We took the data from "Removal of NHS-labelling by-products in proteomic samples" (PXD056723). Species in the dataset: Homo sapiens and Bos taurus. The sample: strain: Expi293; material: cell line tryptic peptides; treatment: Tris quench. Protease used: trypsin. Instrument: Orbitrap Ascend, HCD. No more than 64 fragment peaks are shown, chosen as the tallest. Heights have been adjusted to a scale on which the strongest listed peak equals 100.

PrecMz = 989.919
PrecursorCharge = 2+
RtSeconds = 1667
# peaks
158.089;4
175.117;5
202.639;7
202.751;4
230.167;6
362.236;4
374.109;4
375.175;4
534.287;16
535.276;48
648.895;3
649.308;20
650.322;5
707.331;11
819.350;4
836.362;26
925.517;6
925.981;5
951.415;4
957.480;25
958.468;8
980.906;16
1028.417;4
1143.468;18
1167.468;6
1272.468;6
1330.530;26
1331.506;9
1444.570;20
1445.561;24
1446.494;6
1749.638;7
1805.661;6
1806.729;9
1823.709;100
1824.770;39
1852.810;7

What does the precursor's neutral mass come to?
M = (m/z − 1.00728) × 2 = 1977.823 Da.

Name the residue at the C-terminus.
That is arginine (R).

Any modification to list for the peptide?
Yes: a TMTpro tag on the N-terminus.

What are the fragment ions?
175.12 → y1
535.28 → y5
650.32 → y6
707.33 → y7
836.36 → y8
951.42 → y9
1167.47 → y11
1330.53 → y12
1445.56 → y13
362.24 → b1
534.29 → b3
649.31 → b4
1143.47 → b8
1444.57 → b11
819.35 → y8-17
980.91 → precursor-18(2+)

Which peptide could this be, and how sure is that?
1. (+304.21)-GGDDYSEDEGDSSVSR | 99%

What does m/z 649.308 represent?
The ion b4 gives the peak at m/z 649.308; it corresponds to the first 4 residues (GGDD), charge 1+.

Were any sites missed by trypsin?
None present.

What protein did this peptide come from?
HAUS augmin-like complex subunit 7 (HAUS7, Q99871, Homo sapiens), residues 11 to 26.

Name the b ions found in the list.
b1, b3, b4, b8 and b11.